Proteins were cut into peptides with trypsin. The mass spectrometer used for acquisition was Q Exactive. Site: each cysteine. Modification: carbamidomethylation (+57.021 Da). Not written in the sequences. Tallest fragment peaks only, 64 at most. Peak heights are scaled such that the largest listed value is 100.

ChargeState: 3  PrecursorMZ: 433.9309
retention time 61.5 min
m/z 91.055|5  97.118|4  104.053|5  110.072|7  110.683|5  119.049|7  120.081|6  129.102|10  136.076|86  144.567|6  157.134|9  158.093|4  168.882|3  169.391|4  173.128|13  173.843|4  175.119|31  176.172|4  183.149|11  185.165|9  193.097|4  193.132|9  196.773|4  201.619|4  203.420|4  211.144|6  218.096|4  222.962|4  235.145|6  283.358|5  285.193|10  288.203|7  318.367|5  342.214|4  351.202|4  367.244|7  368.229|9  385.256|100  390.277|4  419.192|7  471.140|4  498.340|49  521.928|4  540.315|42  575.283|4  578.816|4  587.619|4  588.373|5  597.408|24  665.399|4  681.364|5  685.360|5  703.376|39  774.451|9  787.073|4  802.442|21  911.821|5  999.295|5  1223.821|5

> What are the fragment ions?
y1 at 175.12; y2 at 288.20; y3 at 385.26; y3^2 at 193.13; y4 at 498.34; y5 at 597.41; b3 at 285.19; b6 at 540.32; b7 at 703.38; b8 at 802.44; y1-17 at 158.09; y3-18 at 367.24; y3-17 at 368.23; b7-18 at 685.36; a8 at 774.45; int LP-28 at 183.15; int LP at 211.14; int PTGY at 419.19; Y immonium at 136.08

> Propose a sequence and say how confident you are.
KGVPTGYVLPIR 99%

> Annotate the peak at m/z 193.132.
m/z 193.132 = y3^2; the last 3 residues (PIR), charge 2+.

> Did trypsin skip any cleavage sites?
Yes; the enzyme missed 1, after K1.

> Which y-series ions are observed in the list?
y1, y2, y3, y4 and y5.

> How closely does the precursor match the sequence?
Error -0.1 ppm vs. calculated m/z 433.9310.